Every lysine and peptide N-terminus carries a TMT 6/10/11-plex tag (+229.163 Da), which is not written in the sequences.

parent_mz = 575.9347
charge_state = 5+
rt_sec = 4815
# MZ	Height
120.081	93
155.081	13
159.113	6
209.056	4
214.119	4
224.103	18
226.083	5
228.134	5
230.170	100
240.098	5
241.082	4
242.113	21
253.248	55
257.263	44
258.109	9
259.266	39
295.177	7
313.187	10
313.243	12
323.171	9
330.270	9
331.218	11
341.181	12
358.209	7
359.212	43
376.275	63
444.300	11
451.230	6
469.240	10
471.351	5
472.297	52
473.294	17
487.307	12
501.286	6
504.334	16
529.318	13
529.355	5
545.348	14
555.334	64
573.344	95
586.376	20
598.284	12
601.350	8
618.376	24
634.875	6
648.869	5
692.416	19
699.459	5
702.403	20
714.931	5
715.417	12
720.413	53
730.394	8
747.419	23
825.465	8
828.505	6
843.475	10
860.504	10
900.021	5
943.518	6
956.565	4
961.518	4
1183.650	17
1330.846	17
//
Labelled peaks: 120.081 -> immonium F, 155.081 -> internal PG, 224.103 -> internal PGS-18, 228.134 -> internal VQ, 230.170 -> whole tag, 240.098 -> internal QE-18, 242.113 -> internal PGS, 258.109 -> internal QE, 331.218 -> a1, 341.181 -> internal PGSV, 359.212 -> b1, 376.275 -> y1, 444.300 -> a2, 469.240 -> internal PGSVQ, 471.351 -> internal KL, 472.297 -> b2, 473.294 -> internal DK, 504.334 -> y2, 545.348 -> a3, 555.334 -> b3-18, 573.344 -> b3, 586.376 -> internal IDK, 598.284 -> internal PGSVQE, 601.350 -> y3-17, 618.376 -> y3, 692.416 -> a4, 699.459 -> internal IDKL, 702.403 -> b4-18, 714.931 -> y8-17^2+, 715.417 -> internal EIDK, 720.413 -> b4, 730.394 -> y4-17, 747.419 -> y4, 843.475 -> y5-17, 860.504 -> y5, 900.021 -> y11-17^2+, 956.565 -> y6-17, 961.518 -> b7, 1330.846 -> y7
Ranked matches:
* ELTFPGSVQEIDKLLENQK (confidence 0.99)
Mods: only the fixed ones | Molecular formula: C121[13C]12H218N27[15N]3O39 | Calculated mass: 2874.6311 Da | Bond coverage: 11 of 18 | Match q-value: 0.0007 | Observed mass: 2874.637 Da | Order taken from the database: P5-S7, V8-D12, K13-L14

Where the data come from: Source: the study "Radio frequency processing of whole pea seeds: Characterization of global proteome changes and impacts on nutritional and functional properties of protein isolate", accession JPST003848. Source organism: Lathyrus oleraceus subsp. oleraceus. Conditions of this sample: material: seed protein isolate. The digestion used trypsin. Which instrument? Q Exactive.